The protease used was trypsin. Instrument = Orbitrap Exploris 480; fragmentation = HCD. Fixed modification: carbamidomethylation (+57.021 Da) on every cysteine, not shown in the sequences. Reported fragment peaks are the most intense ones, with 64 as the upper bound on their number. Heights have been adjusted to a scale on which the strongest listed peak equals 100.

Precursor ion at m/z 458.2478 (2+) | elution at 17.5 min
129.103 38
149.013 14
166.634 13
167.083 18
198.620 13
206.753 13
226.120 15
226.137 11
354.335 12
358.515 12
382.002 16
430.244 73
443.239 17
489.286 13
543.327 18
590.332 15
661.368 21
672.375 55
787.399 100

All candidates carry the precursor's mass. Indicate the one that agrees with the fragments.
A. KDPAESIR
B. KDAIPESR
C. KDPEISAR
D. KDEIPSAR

Chosen: D (KDEIPSAR). Compare the matched b and y ions: 2 for A, 2 for B, 2 for C and 4 for D.

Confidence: almost certain
Peak identities: 226.12 (b2-18); 430.24 (y4); 543.33 (y5); 672.38 (y6); 787.40 (y7)